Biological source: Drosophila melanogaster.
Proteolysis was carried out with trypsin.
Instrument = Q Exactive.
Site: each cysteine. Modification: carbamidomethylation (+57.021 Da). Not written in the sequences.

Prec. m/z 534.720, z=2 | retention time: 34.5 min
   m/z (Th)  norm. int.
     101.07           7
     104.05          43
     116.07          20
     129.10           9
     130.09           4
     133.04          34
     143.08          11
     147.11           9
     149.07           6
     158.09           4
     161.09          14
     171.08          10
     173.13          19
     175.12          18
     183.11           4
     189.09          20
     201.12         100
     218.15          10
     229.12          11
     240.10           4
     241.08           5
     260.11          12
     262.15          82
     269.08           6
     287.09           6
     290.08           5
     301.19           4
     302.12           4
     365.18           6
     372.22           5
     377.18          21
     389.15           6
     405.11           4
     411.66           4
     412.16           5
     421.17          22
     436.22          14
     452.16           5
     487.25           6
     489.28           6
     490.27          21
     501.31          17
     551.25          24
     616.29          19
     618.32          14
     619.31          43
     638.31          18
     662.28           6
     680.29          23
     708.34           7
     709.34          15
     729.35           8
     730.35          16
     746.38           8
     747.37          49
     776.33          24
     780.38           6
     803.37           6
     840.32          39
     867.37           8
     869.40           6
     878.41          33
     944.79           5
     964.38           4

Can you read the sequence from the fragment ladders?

For precursor m/z 534.720 and charge 2+: neutral mass 1067.425 Da.

Series: y; read from: C-terminus; start: water plus a proton (19.018):
y1 147.11: +128.09 = K
y2 218.15: +71.04 = A
y3 365.18: +147.03 = M(+15.99)
y4 436.22: +71.04 = A
y5 551.25: +115.03 = D
y6 680.29: +129.04 = E
y7 840.32: +160.03 = C(+57.02)
Spacing between the final y ion and MH+: 228.11 = a gap, perhaps D + L/I, or E + V, or M + P

Result: <228.11>CEDAM(+15.99)AK, incomplete where a mass is shown.

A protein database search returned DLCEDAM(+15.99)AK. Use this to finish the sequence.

Gap 228.11 -> DL (228.111)
Peptide mass: 1067.426 Da (calculated).

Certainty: firm
Peak labels: a2 (201.12) | immonium M (104.05) | y7 (840.32) | immonium C(cam) (133.04) | y5 (551.25) | y7-CH4SO (776.33) | y6 (680.29) | y6-CH4SO (616.29) | y4 (436.22) | b2 (229.12) | y2 (218.15) | y1-H2O (129.10) | y1 (147.11) | y5-CH4SO (487.25) | y6-H2O (662.28) | y3 (365.18) | y3-CH4SO (301.19) | y1-NH3 (130.09) | y7-H2O++ (411.66)